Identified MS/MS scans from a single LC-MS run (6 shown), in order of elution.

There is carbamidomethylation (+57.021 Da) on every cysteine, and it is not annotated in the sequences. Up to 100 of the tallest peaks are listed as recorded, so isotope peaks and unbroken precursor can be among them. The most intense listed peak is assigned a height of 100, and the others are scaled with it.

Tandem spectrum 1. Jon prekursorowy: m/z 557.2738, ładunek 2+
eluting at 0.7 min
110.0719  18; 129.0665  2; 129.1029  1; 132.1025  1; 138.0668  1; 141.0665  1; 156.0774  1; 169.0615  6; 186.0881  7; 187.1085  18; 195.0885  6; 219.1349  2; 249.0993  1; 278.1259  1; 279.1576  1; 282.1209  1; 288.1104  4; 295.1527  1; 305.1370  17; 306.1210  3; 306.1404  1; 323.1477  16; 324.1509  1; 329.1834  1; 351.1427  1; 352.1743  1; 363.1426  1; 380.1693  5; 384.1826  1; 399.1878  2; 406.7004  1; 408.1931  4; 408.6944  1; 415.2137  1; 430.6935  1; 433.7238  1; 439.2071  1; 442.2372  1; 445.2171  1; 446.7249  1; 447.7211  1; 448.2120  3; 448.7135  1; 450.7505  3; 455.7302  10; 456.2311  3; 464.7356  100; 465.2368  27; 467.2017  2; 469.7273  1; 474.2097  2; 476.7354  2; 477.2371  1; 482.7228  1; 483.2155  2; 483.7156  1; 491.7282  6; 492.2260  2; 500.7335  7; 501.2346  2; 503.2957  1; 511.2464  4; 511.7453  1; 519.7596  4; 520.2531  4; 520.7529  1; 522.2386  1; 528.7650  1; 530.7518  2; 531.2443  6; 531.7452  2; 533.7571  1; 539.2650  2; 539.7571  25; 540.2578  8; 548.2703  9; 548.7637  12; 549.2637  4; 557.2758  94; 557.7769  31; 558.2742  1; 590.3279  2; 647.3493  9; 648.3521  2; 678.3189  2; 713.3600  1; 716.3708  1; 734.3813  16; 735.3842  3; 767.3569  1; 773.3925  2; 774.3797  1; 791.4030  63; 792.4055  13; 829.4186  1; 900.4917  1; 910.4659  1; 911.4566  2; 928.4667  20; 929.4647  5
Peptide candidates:
- GQHGSGSRQSL 99%
Cleavages seen: 10 of 10
Assignments: H immonium at 110.07; y1 at 132.10; b2-NH3 at 169.06; b2 at 186.09; internal-HG at 195.09; y2 at 219.13; internal-HGS at 282.12; a3 at 295.15; b3-H2O at 305.14; b3-NH3 at 306.12; b3-H2O M+1 at 306.14; b3 at 323.15; b3 M+1 at 324.15; y3-H2O at 329.18; a4 at 352.17; b4-NH3 at 363.14; b4 at 380.17; b8++ at 384.18; b9-H2O++ at 439.21; b9++ at 448.21; b9++ M+1 at 448.71; y9-H2O++ at 455.73; y9-H2O++ M+1 at 456.23; y9++ at 464.74; y9++ M+1 at 465.24; b5 at 467.20; b10-H2O++ at 482.72; b10-NH3++ at 483.22; b10-NH3++ M+1 at 483.72; b10++ at 491.73; b10++ M+1 at 492.23; y4 at 503.30; y10-H2O++ at 519.76; y10-NH3++ at 520.25; y10-NH3++ M+1 at 520.75; y10++ at 528.77; precursor-H2O++ at 548.27; precursor-NH3++ at 548.76; precursor-NH3++ M+1 at 549.26; precursor++ at 557.28; precursor++ M+1 at 557.78; precursor++ M+2 at 558.27; y5 at 590.33; y6 at 647.35; y6 M+1 at 648.35; y7-H2O at 716.37; y7 at 734.38; y7 M+1 at 735.38; b8 at 767.36; y8-H2O at 773.39; y8-NH3 at 774.38; y8 at 791.40; y8 M+1 at 792.41; y9 at 928.47; y9 M+1 at 929.46

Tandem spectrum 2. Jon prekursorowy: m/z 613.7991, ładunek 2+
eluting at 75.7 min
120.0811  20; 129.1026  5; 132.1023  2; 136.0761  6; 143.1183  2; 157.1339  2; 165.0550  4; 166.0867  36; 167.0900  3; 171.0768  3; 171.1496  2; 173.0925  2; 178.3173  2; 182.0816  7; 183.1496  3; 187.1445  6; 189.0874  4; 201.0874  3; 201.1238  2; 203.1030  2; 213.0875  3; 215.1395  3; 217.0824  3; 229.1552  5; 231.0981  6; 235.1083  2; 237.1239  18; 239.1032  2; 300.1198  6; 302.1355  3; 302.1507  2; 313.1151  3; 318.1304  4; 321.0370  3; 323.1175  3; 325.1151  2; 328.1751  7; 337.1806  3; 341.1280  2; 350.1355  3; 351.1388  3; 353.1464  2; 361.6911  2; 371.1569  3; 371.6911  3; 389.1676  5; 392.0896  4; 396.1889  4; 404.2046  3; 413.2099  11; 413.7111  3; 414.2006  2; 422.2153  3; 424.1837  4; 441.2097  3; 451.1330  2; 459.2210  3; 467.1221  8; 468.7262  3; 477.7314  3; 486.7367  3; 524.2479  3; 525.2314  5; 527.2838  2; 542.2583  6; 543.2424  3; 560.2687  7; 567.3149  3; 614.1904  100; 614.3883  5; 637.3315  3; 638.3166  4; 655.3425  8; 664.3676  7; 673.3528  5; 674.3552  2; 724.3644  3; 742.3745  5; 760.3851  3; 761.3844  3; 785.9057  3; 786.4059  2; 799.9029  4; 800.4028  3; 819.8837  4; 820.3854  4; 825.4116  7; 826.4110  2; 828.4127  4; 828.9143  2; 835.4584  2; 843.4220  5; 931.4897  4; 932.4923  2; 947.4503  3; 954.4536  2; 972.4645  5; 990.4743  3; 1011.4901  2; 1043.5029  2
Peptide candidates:
- QGSSVTLSTEAF 99%
Cleavages seen: 6 of 11
Assignments: F immonium at 120.08; y1 at 166.09; y1 M+1 at 167.09; y2 at 237.12; internal-STE-H2O at 300.12; internal-TEA at 302.14; internal-STE at 318.13; internal-STEA at 389.17; b5-H2O at 441.21; b5 at 459.22; b6-H2O at 542.26; b6-NH3 at 543.24; b6 at 560.27; b7-H2O at 655.34; b7 at 673.35; b7 M+1 at 674.36; b8-H2O at 742.37; b8 at 760.39; b9-H2O at 843.42; b10-H2O at 972.46; b10 at 990.47; b11-H2O at 1043.50

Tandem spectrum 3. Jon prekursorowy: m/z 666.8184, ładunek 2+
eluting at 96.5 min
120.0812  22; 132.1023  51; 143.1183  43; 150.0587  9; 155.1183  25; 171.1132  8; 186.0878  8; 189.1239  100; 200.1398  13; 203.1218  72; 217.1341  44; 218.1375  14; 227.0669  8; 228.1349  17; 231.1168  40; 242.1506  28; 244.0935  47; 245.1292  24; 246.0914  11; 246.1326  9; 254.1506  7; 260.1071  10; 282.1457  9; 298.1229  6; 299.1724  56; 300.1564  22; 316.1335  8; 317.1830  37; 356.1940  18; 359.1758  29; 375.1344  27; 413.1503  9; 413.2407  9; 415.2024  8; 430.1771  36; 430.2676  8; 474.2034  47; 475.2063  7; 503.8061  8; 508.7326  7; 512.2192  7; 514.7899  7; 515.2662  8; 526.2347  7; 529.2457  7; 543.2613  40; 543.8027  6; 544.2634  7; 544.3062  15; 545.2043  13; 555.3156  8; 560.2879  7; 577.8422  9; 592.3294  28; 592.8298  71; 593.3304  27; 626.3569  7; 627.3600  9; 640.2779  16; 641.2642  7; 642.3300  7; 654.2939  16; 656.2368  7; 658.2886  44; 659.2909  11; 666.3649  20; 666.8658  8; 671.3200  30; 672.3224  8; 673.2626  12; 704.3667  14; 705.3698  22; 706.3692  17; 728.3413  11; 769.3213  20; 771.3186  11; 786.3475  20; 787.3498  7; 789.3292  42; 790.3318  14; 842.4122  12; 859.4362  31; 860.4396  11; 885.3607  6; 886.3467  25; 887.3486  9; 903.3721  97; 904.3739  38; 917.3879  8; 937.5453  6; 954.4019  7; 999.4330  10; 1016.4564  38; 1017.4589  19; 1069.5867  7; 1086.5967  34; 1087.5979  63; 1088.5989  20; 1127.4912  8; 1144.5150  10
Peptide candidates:
- VMQDPSMNLQGL 99%
Cleavages seen: 9 of 11
Assignments: y1 at 132.10; y2-H2O at 171.11; internal-QG at 186.09; y2 at 189.12; internal-NL-CO at 200.14; a2 at 203.12; internal-NL at 228.13; b2 at 231.12; internal-LQ at 242.15; internal-QD at 244.09; internal-MN at 246.09; internal-MQ at 260.11; internal-PSM-H2O at 298.12; y3-H2O at 299.17; y3-NH3 at 300.16; internal-PSM at 316.13; y3 at 317.18; internal-NLQ at 356.19; b3 at 359.18; internal-MQD at 375.13; y4-NH3 at 413.24; internal-PSMN at 430.18; y4 at 430.27; b4 at 474.20; b4 M+1 at 475.21; internal-PSMNL at 543.26; internal-PSMNL M+1 at 544.26; y5 at 544.31; b6-H2O at 640.28; b6-NH3 at 641.26; b6 at 658.29; b6 M+1 at 659.29; internal-PSMNLQ at 671.32; internal-PSMNLQ M+1 at 672.32; b7-H2O at 771.32; b7 at 789.33; b7 M+1 at 790.33; y8-NH3 at 842.41; y8 at 859.44; y8 M+1 at 860.44; b8-H2O at 885.36; b8-NH3 at 886.35; b8-NH3 M+1 at 887.35; b8 at 903.37; b8 M+1 at 904.37; b9-NH3 at 999.43; b9 at 1016.46; b9 M+1 at 1017.46; b10-NH3 at 1127.49; b10 at 1144.52

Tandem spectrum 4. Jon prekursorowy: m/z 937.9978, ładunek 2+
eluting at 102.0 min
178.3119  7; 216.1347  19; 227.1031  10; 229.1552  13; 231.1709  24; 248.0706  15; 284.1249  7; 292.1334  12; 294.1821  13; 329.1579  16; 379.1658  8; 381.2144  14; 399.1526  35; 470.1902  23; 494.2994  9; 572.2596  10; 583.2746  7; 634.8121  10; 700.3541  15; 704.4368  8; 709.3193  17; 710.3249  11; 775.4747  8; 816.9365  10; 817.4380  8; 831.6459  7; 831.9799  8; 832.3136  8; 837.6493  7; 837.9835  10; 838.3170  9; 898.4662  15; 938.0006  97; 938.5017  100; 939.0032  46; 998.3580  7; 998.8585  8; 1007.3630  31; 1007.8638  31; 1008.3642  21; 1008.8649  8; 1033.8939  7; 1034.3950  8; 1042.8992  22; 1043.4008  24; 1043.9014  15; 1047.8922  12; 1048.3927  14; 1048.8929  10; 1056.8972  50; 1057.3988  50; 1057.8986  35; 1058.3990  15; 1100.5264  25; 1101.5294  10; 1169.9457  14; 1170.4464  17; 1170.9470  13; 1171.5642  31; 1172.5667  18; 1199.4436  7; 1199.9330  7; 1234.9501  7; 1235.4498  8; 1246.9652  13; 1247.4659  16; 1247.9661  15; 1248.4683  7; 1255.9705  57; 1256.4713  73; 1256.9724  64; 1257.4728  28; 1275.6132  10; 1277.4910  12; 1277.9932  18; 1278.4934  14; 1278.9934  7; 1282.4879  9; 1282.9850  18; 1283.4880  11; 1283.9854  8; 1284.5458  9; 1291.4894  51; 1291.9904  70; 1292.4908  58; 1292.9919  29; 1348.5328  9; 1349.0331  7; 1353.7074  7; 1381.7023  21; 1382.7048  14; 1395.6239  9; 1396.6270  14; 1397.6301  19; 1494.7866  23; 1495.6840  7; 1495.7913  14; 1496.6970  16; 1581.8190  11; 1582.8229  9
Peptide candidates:
- LELRDGVDSDAPILSKF 99%
Cleavages seen: 8 of 16
Assignments: internal-DAP at 284.12; y2 at 294.18; internal-RDG at 329.16; y3 at 381.21; y4 at 494.30; b12++ at 634.81; y6 at 704.44; y7 at 775.47; y15++ at 816.94; y15++ M+1 at 817.44; b8 at 898.47; precursor++ at 938.00; precursor++ M+1 at 938.50; precursor++ M+2 at 939.00; b10 at 1100.53; b10 M+1 at 1101.53; b11 at 1171.56; b11 M+1 at 1172.57; a13 at 1353.71; b13 at 1381.70; b13 M+1 at 1382.70; b14 at 1494.79; b14 M+1 at 1495.79; b15 at 1581.82; b15 M+1 at 1582.82

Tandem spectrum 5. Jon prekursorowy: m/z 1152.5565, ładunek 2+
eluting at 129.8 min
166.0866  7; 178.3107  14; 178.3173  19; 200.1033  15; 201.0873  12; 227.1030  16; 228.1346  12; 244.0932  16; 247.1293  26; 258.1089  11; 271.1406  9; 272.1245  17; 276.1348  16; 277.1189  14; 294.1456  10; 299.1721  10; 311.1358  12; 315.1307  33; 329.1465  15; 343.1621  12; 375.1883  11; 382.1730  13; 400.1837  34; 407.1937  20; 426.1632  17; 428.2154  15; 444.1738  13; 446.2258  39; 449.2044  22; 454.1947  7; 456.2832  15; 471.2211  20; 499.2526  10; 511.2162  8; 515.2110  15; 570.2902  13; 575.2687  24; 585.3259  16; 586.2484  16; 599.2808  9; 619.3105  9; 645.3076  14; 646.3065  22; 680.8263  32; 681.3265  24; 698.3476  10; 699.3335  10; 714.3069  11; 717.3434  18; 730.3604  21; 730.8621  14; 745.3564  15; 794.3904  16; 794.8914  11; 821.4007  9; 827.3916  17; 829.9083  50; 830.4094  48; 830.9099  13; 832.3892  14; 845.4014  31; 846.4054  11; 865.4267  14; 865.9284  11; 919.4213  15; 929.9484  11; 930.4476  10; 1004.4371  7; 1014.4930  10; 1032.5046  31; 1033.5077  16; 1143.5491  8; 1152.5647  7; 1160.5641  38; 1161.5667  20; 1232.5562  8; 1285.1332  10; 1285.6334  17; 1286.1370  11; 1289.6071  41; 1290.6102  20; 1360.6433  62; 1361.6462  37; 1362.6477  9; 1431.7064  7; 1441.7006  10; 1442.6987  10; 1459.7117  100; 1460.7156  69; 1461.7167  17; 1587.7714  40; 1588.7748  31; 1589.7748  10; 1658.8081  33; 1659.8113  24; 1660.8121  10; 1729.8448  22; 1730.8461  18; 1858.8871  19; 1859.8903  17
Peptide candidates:
- KVEVECSSLQEAVQAAEAGADL 99%
Cleavages seen: 16 of 21
Assignments: internal-QA at 200.10; internal-EA at 201.09; internal-VQ at 228.13; internal-GAD at 244.09; y2 at 247.13; internal-QE at 258.11; internal-QAA at 271.14; internal-AAE at 272.12; internal-AVQ at 299.17; internal-QEA-H2O at 311.14; internal-AGAD at 315.13; internal-QEA at 329.15; internal-AAEA at 343.16; y4 at 375.19; internal-QAAE at 400.18; y5-H2O at 428.22; y5 at 446.23; b4 at 456.28; y6 at 575.27; b5 at 585.33; b11++ at 645.31; y7 at 646.31; b12++ at 680.83; b12++ M+1 at 681.33; y8-H2O at 699.33; y8 at 717.34; b13++ at 730.36; b13++ M+1 at 730.86; b6 at 745.36; b14++ at 794.39; b14++ M+1 at 794.89; b15-NH3++ at 821.40; y9-H2O at 827.39; b15++ at 829.91; b15++ M+1 at 830.41; b15++ M+2 at 830.91; b7 at 832.39; y9 at 845.40; y9 M+1 at 846.41; b16++ at 865.43; b16++ M+1 at 865.93; b8 at 919.42; b17++ at 929.95; b17++ M+1 at 930.45; b9-H2O at 1014.49; b9 at 1032.50; b9 M+1 at 1033.51; precursor-H2O++ at 1143.55; precursor++ at 1152.56; b10 at 1160.56; b10 M+1 at 1161.57; b11 at 1289.61; b11 M+1 at 1290.61; b12 at 1360.64; b12 M+1 at 1361.65; b12 M+2 at 1362.65; b13-H2O at 1441.70; b13-H2O M+1 at 1442.70; b13 at 1459.71; b13 M+1 at 1460.72; b13 M+2 at 1461.72; b14 at 1587.77; b14 M+1 at 1588.77; b14 M+2 at 1589.77; b15 at 1658.81; b15 M+1 at 1659.81; b15 M+2 at 1660.81; b16 at 1729.84; b16 M+1 at 1730.85; b17 at 1858.89; b17 M+1 at 1859.89

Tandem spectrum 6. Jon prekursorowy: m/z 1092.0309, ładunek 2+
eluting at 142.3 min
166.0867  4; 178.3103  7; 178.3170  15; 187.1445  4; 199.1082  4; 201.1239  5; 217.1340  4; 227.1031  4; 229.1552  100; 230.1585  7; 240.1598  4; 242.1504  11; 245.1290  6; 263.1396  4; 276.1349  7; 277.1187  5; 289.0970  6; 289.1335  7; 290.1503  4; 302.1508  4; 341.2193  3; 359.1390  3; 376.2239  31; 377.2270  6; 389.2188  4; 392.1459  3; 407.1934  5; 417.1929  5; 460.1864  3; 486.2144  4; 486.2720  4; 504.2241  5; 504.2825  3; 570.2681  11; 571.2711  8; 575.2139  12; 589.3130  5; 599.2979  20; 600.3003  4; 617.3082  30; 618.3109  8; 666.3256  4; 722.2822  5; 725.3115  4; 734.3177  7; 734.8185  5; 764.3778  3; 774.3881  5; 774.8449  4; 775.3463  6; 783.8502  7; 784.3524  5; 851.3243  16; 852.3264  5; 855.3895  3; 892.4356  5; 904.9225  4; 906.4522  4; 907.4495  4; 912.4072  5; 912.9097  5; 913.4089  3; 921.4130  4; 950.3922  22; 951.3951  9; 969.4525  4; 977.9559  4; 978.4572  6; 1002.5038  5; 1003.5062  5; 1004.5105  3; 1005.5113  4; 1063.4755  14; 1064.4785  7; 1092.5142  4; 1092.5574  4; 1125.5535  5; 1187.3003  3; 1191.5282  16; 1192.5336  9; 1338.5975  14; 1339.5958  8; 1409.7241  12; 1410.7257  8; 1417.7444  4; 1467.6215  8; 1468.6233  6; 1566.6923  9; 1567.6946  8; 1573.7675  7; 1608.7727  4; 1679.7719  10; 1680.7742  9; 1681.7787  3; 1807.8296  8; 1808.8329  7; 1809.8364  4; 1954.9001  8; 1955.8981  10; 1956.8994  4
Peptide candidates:
- GACKSIPTCTDFEVIQFPL 99%
Cleavages seen: 9 of 18
Assignments: internal-PT at 199.11; internal-SI at 201.12; internal-FP-CO at 217.13; y2 at 229.16; y2 M+1 at 230.16; internal-IQ at 242.15; internal-FP at 245.13; internal-QF at 276.13; internal-FE at 277.12; b3 at 289.10; internal-CK at 289.13; internal-VIQ at 341.22; internal-PTC at 359.14; y3 at 376.22; y3 M+1 at 377.23; internal-IQF at 389.22; internal-DFE at 392.15; b4 at 417.19; internal-PTCT at 460.19; b5-H2O at 486.21; y4-H2O at 486.27; b5 at 504.22; y4 at 504.28; internal-PTCTD at 575.21; a6 at 589.31; b6-H2O at 599.30; b6-H2O M+1 at 600.30; b6 at 617.31; b6 M+1 at 618.31; internal-PTCTDF at 722.28; b13-H2O++ at 725.31; b13++ at 734.32; b13++ M+1 at 734.82; b14-H2O++ at 774.84; b14-H2O++ M+1 at 775.35; b14++ at 783.85; b14++ M+1 at 784.35; b17-NH3++ at 969.45; b17++ at 977.96; b17++ M+1 at 978.46; b13 at 1467.62; b13 M+1 at 1468.62; b14 at 1566.69; b14 M+1 at 1567.69; b15 at 1679.77; b15 M+1 at 1680.77; b15 M+2 at 1681.78; b16 at 1807.83; b16 M+1 at 1808.83; b16 M+2 at 1809.84; b17 at 1954.90; b17 M+1 at 1955.90; b17 M+2 at 1956.90

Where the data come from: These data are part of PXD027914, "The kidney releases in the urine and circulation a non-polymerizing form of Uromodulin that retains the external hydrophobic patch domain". Sample species: Homo sapiens. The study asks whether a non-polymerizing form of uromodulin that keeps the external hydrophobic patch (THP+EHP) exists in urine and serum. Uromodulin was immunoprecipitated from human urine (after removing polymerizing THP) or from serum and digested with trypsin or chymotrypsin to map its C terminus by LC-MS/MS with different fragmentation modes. Sample conditions: method: Orbitrap Fusion Lumos, chymotrypsin digest, EThcD. Protease: chymotrypsin. Which fragmentation method? HCD.